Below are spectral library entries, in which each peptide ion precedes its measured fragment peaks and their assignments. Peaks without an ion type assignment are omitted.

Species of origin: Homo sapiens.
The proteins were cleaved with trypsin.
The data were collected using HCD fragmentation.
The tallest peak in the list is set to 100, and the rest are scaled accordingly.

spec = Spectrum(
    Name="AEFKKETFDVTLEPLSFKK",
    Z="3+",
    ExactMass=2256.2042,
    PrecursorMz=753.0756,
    mass=[102.055, 120.081, 129.102, 130.086, 147.113, 173.092, 183.149, 187.144, 201.086, 211.144, 215.139, 235.108, 243.134, 275.206, 276.169, 344.182, 360.225, 415.743, 422.276, 509.311, 531.814, 539.768, 548.771, 573.338, 581.348, 598.302, 639.819, 648.826, 686.381, 696.362, 705.361, 719.444, 733.383, 747.068, 747.409, 760.883, 769.883, 770.391, 830.471, 834.430, 848.488, 891.478, 891.988, 961.571, 1029.064, 1062.616, 1096.537, 1161.672, 1195.601],
    rel_int=[2.6, 100.0, 34.5, 6.6, 6.8, 26.1, 7.5, 11.9, 24.2, 2.5, 7.2, 4.1, 4.6, 8.9, 8.7, 4.1, 11.8, 5.9, 6.1, 7.7, 9.3, 5.5, 26.0, 6.3, 2.4, 16.4, 10.7, 15.9, 5.9, 8.3, 11.2, 74.3, 2.6, 7.8, 12.7, 2.6, 11.9, 13.6, 11.3, 4.1, 33.4, 4.9, 8.8, 25.7, 6.3, 33.3, 7.9, 4.8, 7.6],
    assignment=["immonium E", "immonium F", "y1-H2O", "y1-NH3", "y1", "a2", "internal PL-CO", "internal TL-CO", "b2", "internal PL", "internal TL", "internal SF", "internal LE", "y2", "internal FK", "internal TLE", "y6 2+", "y7-H2O 2+", "y3", "y4", "y9 2+", "b9-H2O 2+", "b9 2+", "internal PLSFK", "y10 2+", "b10 2+", "b11-H2O 2+", "b11 2+", "y17 3+", "b12-H2O 2+", "b12 2+", "y6", "b6", "precursor-H2O 3+", "precursor-NH3 3+", "b13-H2O 2+", "b13 2+", "b13 2+ M+1", "y7-H2O", "b7", "y7", "y15 2+", "y15 2+ M+1", "y8", "y17 2+", "y9", "b9", "y10", "b10"]
)
Confidence: almost certain

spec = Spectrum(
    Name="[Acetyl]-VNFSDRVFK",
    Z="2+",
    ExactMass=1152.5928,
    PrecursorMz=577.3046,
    mass=[114.091, 120.081, 129.102, 130.087, 147.113, 228.135, 238.120, 239.104, 256.130, 294.181, 449.748, 506.765, 549.359, 568.299, 568.792, 664.377, 734.389, 751.409, 832.433, 860.437, 881.458, 898.480, 979.505, 990.462, 995.496, 1007.492, 1012.519],
    rel_int=[100.0, 31.3, 14.4, 10.7, 26.2, 6.1, 9.7, 3.2, 49.0, 12.7, 9.8, 5.3, 8.0, 22.0, 15.3, 5.7, 5.2, 59.7, 6.7, 5.4, 3.8, 68.5, 8.2, 3.7, 14.7, 6.9, 66.6],
    assignment=["a1", "immonium F", "y1-H2O", "y1-NH3", "y1", "a2", "b2-H2O", "b2-NH3", "b2", "y2", "y7 2+", "y8 2+", "y4", "precursor-H2O 2+", "precursor-NH3 2+", "y5", "y6-NH3", "y6", "a7", "b7", "y7-NH3", "y7", "a8", "b8-NH3", "y8-NH3", "b8", "y8"]
)
Confidence: almost certain